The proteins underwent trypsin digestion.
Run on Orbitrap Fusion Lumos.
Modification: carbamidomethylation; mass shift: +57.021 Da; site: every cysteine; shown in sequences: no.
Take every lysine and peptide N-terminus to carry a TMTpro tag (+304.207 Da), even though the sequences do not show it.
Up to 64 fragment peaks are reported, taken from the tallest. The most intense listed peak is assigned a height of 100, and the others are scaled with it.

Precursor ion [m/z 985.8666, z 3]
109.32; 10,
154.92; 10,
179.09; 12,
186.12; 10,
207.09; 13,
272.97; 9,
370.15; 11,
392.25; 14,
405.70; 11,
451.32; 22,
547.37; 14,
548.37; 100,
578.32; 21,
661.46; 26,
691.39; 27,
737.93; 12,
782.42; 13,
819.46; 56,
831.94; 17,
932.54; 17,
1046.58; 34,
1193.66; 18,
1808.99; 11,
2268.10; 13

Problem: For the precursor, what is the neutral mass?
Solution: 2954.578 Da = 3 × (m/z − 1.00728).

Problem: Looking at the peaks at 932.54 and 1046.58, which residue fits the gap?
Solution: A difference of 114.04 is observed; it matches asparagine (N), residue mass 114.04.

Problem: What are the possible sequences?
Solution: SEGLQLNFQQNVDDAMTVLPK
Match probability: 0.99

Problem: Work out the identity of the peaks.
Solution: y1 +K = 451.32 | y2 +P = 548.37 | y3 +L = 661.46 | b1 +S = 392.25 | b3 +EG = 578.32 | b4 +L = 691.39 | b5 +Q = 819.46 | b6 +L = 932.54 | b7 +N = 1046.58 | b8 +F = 1193.66